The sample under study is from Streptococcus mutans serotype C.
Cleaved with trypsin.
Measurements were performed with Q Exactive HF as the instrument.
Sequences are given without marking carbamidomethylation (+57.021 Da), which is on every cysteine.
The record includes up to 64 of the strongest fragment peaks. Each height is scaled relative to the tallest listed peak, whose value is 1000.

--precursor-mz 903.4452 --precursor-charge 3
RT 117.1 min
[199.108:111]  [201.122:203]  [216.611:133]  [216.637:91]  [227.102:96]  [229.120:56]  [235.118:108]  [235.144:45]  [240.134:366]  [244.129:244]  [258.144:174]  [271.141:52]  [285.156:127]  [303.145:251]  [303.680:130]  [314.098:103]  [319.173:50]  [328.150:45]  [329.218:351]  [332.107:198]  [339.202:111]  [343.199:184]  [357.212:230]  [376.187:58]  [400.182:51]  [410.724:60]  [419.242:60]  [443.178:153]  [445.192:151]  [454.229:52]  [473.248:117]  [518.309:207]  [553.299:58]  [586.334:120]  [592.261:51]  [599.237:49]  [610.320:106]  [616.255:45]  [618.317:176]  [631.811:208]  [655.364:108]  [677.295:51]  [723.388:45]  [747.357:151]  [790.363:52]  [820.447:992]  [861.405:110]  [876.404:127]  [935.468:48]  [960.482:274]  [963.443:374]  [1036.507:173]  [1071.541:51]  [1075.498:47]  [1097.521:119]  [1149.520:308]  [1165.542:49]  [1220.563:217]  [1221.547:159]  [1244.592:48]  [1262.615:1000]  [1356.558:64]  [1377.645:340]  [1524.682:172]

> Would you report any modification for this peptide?
Nope.

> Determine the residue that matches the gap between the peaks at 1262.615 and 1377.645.
gap=115.030; residue=aspartate (D); residue mass=115.027

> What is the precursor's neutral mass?
(m/z − 1.00728) × 3 = 2707.314 Da.

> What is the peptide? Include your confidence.
LSGVVNGIDTDLFDPETDPHLAVHF
Confidence in the match: 0.99

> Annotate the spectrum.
{"int PE-CO": 199.108, "b2": 201.122, "int PE": 227.102, "int ID": 229.120, "int PH": 235.118, "b3-H2O": 240.134, "int SGV": 244.129, "b3": 258.144, "int VNG": 271.141, "int NGI": 285.156, "y2": 303.145, "int DTD-H2O": 314.098, "int PET": 328.150, "a4": 329.218, "int DTD": 332.107, "b4-H2O": 339.202, "int SGVV": 343.199, "b4": 357.212, "int DLF": 376.187, "int NGID": 400.182, "y7++": 410.724, "int PHLA": 419.242, "int DPET": 443.178, "int IDTD": 445.192, "y4": 473.248, "int PHLAV": 518.309, "b6-NH3": 553.299, "y5": 586.334, "b7-NH3": 610.320, "y11++": 631.811, "int PHLAVH": 655.364, "y6": 723.388, "y7": 820.447, "y8": 935.468, "y9": 1036.507, "b11": 1071.541, "y10": 1165.542, "y11-H2O": 1244.592, "y11": 1262.615, "y12": 1377.645, "y13": 1524.682}

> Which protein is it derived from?
Glycogen synthase (glgA, Q8CWX0), residues 242 to 266.